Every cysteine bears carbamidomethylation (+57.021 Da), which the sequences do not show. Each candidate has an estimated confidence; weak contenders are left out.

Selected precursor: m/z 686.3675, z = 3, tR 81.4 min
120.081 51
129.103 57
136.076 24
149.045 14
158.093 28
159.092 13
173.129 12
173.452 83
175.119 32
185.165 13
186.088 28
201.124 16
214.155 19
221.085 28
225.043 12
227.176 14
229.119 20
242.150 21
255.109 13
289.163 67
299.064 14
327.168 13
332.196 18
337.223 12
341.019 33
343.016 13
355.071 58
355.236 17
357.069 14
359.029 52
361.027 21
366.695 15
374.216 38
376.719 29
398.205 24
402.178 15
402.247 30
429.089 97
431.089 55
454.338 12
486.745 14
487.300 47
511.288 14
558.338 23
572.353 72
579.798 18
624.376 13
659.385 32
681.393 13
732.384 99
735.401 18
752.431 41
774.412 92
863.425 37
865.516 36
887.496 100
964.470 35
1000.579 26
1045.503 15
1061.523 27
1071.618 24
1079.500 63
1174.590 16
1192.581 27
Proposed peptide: QIIPTQALLDTMCGLLGGR, firm, 99%
Mods: only the fixed ones
Chemical formula: C88H153N25O27S2
Calculated monoisotopic mass: 2056.0809 Da
Precursor error: -0.1 ppm
Intensity explained: 36%
Bonds covered: 13 of 18
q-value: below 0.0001
Residues the ladder does not order: Q1-I2, P4-Q6, G14-L15
What each peak is: y1 at 175.119, y3 at 289.163, y4 at 402.247, y6 at 572.353, y7 at 732.384, y7(2+) at 366.695, y8 at 863.425, y9 at 964.470, y10 at 1079.500, y11 at 1192.581, b2 at 242.150, b3 at 355.236, b6 at 681.393, b7 at 752.431, b8 at 865.516, y1-NH3 at 158.093, b3-H2O at 337.223, b7-NH3 at 735.401, a2 at 214.155, int(PTQ) at 327.168, int(PTQA) at 398.205, int(PTQAL) at 511.288, int(PTQALL) at 624.376

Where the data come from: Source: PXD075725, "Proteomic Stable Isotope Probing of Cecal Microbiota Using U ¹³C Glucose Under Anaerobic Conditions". Conditions of this sample: organism: mouse cecal microbiota; treatment: 100% U-13C glucose labelling; medium: deoxygenated M9 medium with 0.3 g/L sodium thioglycolate; setting: anaerobic incubation. Enzymatic digestion was performed using trypsin. How were the spectra acquired? On Orbitrap Fusion Lumos, using HCD.